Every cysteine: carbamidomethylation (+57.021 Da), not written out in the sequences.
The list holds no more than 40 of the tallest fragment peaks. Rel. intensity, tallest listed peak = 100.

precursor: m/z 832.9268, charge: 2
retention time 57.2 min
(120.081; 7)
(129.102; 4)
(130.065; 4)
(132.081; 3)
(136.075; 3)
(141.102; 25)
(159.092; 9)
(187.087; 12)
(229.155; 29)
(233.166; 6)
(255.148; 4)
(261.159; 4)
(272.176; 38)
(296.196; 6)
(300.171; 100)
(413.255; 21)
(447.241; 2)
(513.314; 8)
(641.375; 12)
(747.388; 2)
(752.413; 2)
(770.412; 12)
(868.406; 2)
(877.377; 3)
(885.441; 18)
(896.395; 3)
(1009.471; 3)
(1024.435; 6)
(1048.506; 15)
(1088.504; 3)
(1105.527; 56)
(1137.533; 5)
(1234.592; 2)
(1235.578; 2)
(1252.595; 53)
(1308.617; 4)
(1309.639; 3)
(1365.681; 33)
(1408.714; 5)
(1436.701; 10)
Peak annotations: 229.155 y(2) +PL, 513.314 y(4) +RQ, 641.375 y(5) +Q, 770.412 y(6) +E, 885.441 y(7) +D, 1048.506 y(8) +Y, 1105.527 y(9) +G, 1252.595 y(10) +F, 1365.681 y(11) +L, 300.171 b(2) +LW, 413.255 b(3) +L, 1436.701 b(11), 1088.504 y(9)-17, 1234.592 y(10)-18, 1235.578 y(10)-17, 272.176 a(2), 233.166 LF-28 internal, 261.159 LF internal, 447.241 WLF internal, 120.081 immonium F, 136.075 immonium Y, 159.092 immonium W
Top hit: LWLFGYDEQRQPL
Certainty: high, 99%
Modified residues: none | Calculated mass: 1663.8358 Da | Mass error: +1.9 ppm | Bond coverage: 9 of 12 | Source protein: Ubiquitin-like-conjugating enzyme ATG3 (ATG3, Q9NT62) | Organism: Homo sapiens | Measured neutral mass: 1663.839 Da

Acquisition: Origin (species): Homo sapiens. Fragmentation type: HCD.